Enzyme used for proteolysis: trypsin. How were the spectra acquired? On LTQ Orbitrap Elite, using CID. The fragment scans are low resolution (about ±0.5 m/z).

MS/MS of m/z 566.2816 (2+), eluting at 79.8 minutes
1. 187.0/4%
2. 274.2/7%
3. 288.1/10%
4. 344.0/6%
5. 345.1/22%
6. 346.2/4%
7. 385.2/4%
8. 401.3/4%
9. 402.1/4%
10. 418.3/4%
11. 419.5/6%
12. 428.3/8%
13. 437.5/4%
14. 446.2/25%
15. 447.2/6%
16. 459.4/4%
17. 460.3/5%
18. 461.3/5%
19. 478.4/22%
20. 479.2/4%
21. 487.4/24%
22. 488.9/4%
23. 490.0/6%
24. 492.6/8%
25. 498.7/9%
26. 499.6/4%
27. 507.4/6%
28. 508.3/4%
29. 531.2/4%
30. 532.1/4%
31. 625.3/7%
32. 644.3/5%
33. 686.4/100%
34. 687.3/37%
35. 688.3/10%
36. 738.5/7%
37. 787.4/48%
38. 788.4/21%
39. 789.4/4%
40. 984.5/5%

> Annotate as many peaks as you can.
y2 +VR 274.2
y3 +W 460.3
y5 +PE 686.4
y6 +T 787.4
y7(2+) +W 487.4
b3 +TGW 345.1
b4 +T 446.2
y7-H2O(2+) 478.4
a4 418.3
a6 644.3
b4+i 447.2
y5+i 687.3
y6+i 788.4

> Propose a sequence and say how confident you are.
TGWTPEWVR
How sure: 0.99